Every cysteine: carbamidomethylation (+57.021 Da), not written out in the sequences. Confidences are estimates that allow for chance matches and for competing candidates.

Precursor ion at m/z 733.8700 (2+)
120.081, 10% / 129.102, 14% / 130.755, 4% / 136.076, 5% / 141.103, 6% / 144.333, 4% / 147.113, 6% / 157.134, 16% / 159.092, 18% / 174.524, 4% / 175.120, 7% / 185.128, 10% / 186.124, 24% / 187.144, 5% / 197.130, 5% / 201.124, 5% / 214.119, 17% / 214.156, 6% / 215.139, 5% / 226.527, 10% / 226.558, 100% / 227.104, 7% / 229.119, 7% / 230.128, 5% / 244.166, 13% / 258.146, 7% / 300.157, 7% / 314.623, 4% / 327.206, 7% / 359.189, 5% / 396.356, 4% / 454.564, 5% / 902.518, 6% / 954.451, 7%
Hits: {"NVLWGDFYLDPK": "99%"}
Formula: C71H99N15O19
Calculated monoisotopic mass: 1465.7242 Da
Explained intensity: 34%
Bonds covered: 6 of 11
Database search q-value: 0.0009
Order not fixed by the main ion series: N1-V2, G5-L9
Assigned peaks:
147.113 → y1
244.166 → y2
359.189 → y3
954.451 → y8
214.119 → b2
327.206 → b3
129.102 → y1-H2O
186.124 → a2
120.081 → F immonium
136.076 → Y immonium
159.092 → W immonium

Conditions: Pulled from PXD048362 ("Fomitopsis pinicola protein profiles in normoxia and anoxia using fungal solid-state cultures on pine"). The sample was taken from Fomitopsis pinicola. Digestion protease: trypsin. Instrument = Orbitrap Exploris 480.